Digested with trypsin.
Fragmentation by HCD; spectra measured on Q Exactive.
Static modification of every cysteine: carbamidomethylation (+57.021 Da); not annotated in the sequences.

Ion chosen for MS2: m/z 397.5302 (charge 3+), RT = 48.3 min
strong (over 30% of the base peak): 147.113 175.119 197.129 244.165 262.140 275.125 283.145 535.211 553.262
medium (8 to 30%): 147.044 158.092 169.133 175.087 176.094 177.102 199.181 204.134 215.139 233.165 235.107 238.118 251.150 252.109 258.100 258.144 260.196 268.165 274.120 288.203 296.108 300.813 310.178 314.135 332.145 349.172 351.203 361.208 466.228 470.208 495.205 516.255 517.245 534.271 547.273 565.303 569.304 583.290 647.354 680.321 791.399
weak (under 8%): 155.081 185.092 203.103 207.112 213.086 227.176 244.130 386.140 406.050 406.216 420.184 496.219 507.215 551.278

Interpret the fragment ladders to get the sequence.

The precursor's neutral mass is 1189.569 Da, given m/z 397.5302 and charge 3+.

y ladder (C-terminus first), start = water + proton (19.018):
y1 147.113: +128.095 = K
y2 310.178: +163.065 = Y
y3 470.208: +160.030 = C(+57.02)
y4 583.290: +113.082 = L/I
The gap from the last y ion to the whole peptide (MH+) is 607.29, which corresponds to an unresolved gap

In the b series, reading runs from the N-terminus and begins at a proton (1.007):
b2 275.125: +274.118 = tentatively H + H
b3 332.145: +57.020 = G
b4 495.205: +163.060 = Y

Joining the ladders at b 495.205 and y 583.290: 113.09 = L/I

These steps get as far as <gap 274.118>GYLLCYK, leaving the gaps open. L stands for leucine or isoleucine, which have the same mass.

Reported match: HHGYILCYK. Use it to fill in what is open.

274.118 Da is HH, whose residues add up to 274.118.
The peptide's calculated mass is 1189.570 Da.

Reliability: 99%
Annotated peaks: 147.11 is y1, 275.13 is b2, 310.18 is y2, 314.14 is b3-H2O, 332.15 is b3, 470.21 is y3, 495.21 is b4, 583.29 is y4